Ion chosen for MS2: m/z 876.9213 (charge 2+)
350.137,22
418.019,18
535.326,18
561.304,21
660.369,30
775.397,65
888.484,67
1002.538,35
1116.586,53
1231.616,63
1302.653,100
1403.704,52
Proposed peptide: YDATADDLIDVIEGSR
Match confidence: 99%
Theoretical neutral mass: 1751.8214 Da; Precursor mass error: +3.8 ppm; Cleavages seen: 8 of 15; Species: Arabidopsis thaliana; Residues the ladder does not order: Y1-A3, D7-L8, I12-R16
Peak labels:
350.137,22 b3
418.019,18 unassigned
535.326,18 unassigned
561.304,21 y5
660.369,30 y6
775.397,65 y7
888.484,67 y8
1002.538,35 unassigned
1116.586,53 y10
1231.616,63 y11
1302.653,100 y12
1403.704,52 y13

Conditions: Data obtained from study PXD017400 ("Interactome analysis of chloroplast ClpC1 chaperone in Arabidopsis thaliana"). The sample originates from Arabidopsis thaliana. Sample conditions: material: rosette leaf, StrepTactin affinity eluate. The protein sample was treated with trypsin for digestion. Tandem mass spectra were obtained on Q Exactive.